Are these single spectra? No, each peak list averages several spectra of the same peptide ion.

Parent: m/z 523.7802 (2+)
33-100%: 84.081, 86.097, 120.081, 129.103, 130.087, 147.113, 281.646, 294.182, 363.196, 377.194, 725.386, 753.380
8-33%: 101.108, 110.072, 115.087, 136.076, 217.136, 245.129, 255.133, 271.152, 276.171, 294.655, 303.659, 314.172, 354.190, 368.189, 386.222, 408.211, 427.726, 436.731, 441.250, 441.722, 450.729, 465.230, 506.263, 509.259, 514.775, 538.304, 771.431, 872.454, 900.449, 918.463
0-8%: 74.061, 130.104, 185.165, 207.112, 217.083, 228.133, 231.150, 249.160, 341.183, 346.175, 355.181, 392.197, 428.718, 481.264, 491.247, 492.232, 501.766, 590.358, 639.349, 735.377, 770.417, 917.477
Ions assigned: y1 = 147.113, y2 = 294.182, y3 = 441.250, y4 = 538.304, y5 = 639.349, b3 = 271.152, b4 = 408.211, b5 = 509.259, b5^2 = 255.133, b6^2 = 303.659, b7 = 753.380, b7^2 = 377.194, b8 = 900.449, b8^2 = 450.729, y1-H2O = 129.103, y1-NH3 = 130.087, y2-H2O = 276.171, b5-H2O = 491.247, b5-NH3 = 492.232, b6-H2O^2 = 294.655, b7-H2O^2 = 368.189, b8-H2O^2 = 441.722, a5 = 481.264, a7 = 725.386, a8 = 872.454, prec-H2O^2 = 514.775, int. PF-CO = 217.136, int. PF = 245.129, int. TPF = 346.175, int. PFF = 392.197, imm(T) = 74.061, imm(K-NH3) = 84.081, imm(K) = 101.108, imm(H) = 110.072, imm(F) = 120.081, y1-H2O isotope = 130.104
Proposed peptides:
  GGRHTPFFK 99%
Monoisotopic mass: 1045.5457 Da
Bond coverage: 6 of 8
Residues the ladder does not order: G1-R3

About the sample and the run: The material is from Escherichia coli. Fragment ions were generated by HCD.